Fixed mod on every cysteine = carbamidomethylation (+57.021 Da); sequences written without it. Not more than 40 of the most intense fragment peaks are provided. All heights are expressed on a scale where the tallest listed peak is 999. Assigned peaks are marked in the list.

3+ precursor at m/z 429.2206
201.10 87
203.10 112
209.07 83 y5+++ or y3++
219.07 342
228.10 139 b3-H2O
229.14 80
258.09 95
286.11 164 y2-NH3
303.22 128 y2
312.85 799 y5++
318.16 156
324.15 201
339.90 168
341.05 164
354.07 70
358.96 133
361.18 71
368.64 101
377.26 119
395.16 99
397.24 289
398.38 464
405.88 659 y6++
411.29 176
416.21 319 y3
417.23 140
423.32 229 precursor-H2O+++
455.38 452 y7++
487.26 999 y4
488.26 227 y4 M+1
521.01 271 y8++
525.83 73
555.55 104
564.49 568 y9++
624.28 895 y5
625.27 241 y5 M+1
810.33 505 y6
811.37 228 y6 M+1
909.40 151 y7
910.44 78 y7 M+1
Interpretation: GTSMVWHAIQR [firm]
PTMs: none
Molecular formula: C56H88N18O15S
Bond coverage: 8 of 10
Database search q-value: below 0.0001

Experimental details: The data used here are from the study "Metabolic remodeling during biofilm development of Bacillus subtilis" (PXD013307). Derived from Bacillus subtilis subsp. subtilis NCIB 3610 = ATCC 6051 = DSM 10. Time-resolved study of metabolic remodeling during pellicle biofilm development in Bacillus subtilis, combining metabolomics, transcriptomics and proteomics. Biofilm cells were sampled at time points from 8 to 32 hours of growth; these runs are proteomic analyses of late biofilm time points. Sample conditions: strain: NCIB 3610; material: pellicle biofilm cells; time: 28 h. The protease used was trypsin. Fragmentation | HCD. Expect fragment mass errors of up to 0.5 m/z.